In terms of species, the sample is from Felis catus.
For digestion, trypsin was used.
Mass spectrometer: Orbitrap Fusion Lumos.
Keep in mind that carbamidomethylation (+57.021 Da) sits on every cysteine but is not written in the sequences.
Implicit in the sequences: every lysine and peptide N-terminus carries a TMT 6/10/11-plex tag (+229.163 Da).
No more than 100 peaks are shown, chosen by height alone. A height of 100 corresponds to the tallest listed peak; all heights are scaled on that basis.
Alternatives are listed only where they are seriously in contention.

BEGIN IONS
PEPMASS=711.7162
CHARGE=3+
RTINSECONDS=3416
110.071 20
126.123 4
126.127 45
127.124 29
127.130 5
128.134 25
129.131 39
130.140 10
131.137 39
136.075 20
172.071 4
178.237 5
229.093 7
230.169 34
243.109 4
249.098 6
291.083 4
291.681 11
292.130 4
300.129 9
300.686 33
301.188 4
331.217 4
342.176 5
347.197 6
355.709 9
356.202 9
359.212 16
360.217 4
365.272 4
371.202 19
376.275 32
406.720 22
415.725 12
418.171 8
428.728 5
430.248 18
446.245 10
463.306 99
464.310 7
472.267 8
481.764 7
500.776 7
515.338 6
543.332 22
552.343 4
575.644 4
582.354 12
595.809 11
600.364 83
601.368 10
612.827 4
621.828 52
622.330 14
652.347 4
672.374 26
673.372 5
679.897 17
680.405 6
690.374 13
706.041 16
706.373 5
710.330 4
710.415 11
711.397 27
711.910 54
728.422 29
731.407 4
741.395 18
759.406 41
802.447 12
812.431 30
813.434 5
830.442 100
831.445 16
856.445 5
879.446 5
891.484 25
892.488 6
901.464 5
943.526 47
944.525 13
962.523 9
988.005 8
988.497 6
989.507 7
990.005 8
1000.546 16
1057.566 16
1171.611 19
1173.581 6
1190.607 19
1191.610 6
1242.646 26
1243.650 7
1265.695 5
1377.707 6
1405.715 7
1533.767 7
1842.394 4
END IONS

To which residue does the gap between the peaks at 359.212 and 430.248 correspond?
The difference is 71.036, which corresponds to alanine (A), residue mass 71.037.

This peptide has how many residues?
The peptide is 16 residues long.

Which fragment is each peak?
110.071 immonium H, 126.123 reporter ion, 126.127 reporter ion, 127.124 reporter ion, 127.130 reporter ion, 128.134 reporter ion, 129.131 reporter ion, 130.140 reporter ion, 131.137 reporter ion, 136.075 immonium Y, 172.071 internal GN, 229.093 internal GGN, 230.169 whole tag, 243.109 internal GNA, 291.681 y3-H2O++, 292.130 internal YQ, 300.129 internal GGNA, 300.686 y3++, 301.188 y3++ 13C, 331.217 a1+, 342.176 internal IGGN, 355.709 y4-H2O++, 356.202 y4-NH3++, 359.212 b1+, 360.217 b1+ 13C, 376.275 y1+, 430.248 b2+, 446.245 y5++, 463.306 y2+, 464.310 y2+ 13C, 481.764 y6++, 515.338 a3+, 543.332 b3+, 582.354 y3-H2O+, 595.809 y9++, 600.364 y3+, 601.368 y3+ 13C, 652.347 y10++, 672.374 b4+, 673.372 b4+ 13C, 706.041 p-NH3+++, 706.373 p-NH3+++ 13C, 710.415 y4-H2O+, 728.422 y4+, 731.407 a5+, 741.395 b5-H2O+, 759.406 b5+, 802.447 a6+, 812.431 b6-H2O+, 813.434 b6-H2O+ 13C, 830.442 b6+, 831.445 b6+ 13C, 891.484 y5+, 892.488 y5+ 13C, 943.526 b7+, 944.525 b7+ 13C, 962.523 y6+, 1000.546 b8+, 1057.566 b9+, 1171.611 b10+, 1173.581 y9-NH3+, 1190.607 y9+, 1191.610 y9+ 13C, 1242.646 b11+, 1243.650 b11+ 13C, 1377.707 a12+, 1405.715 b12+, 1533.767 b13+

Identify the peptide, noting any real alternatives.
EAIESAIGGNAYQHSK, probability 99%

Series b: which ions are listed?
b1, b2, b3, b4, b5, b6, b7, b8, b9, b10, b11, b12 and b13.

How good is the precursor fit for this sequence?
Referenced to the computed m/z of 711.7162, the error is 0.0 ppm.

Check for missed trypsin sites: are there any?
None.

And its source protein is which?
Dynein light chain Tctex-type 1 (DYNLT1, A0ABI7Y888), residues 23 to 38.